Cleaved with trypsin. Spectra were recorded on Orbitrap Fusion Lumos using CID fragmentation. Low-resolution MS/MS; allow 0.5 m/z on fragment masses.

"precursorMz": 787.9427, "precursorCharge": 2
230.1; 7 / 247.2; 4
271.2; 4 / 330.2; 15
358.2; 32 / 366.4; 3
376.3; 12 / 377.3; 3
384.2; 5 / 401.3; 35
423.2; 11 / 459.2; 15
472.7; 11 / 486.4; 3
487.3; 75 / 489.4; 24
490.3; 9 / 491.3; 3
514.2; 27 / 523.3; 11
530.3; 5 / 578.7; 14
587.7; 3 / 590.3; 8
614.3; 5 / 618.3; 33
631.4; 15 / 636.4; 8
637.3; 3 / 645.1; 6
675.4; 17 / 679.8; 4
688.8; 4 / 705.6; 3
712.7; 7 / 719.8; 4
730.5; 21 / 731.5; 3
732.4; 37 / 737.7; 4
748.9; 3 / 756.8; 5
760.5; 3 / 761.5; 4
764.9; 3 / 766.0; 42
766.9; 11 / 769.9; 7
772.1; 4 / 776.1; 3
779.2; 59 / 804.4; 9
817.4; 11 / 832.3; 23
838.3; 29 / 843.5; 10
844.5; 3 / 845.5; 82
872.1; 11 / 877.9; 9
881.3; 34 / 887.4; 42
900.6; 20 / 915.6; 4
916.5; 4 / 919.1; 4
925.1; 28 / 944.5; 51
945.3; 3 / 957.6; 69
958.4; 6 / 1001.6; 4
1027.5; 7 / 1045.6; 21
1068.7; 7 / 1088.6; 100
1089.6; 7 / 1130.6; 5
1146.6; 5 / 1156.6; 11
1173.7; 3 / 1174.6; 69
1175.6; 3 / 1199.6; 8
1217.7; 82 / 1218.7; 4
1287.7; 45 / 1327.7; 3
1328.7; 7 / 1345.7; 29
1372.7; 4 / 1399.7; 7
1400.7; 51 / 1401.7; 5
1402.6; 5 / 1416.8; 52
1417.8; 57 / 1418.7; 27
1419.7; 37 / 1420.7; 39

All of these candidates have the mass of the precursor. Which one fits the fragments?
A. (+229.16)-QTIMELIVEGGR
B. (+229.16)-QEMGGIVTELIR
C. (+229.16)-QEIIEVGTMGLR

B, which is (+229.16)-QEMGGIVTELIR.

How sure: confident
Peak labels: y3 401.3, y4 530.3, y5 631.4, y6 730.5, y7 843.5, y8 900.6, y9 957.6, y10 1088.6, y11 1217.7, b1 358.2, b2 487.3, b3 618.3, b4 675.4, b5 732.4, b6 845.5, b7 944.5, b8 1045.6, b9 1174.6, b10 1287.7, b11 1400.7, y2-NH3 271.2, y3-NH3 384.2, y5-NH3 614.3, y11-H2O 1199.6, b8-H2O 1027.5, b9-H2O 1156.6, a1 330.2, a2 459.2, a3 590.3, a6 817.4, a9 1146.6, prec-H2O^2+ 779.2, y6 iso1 731.5, y7 iso1 844.5, b7 iso1 945.3, y9 iso1 958.4, y10 iso1 1089.6, b9 iso1 1175.6, y11 iso1 1218.7, b11 iso1 1401.7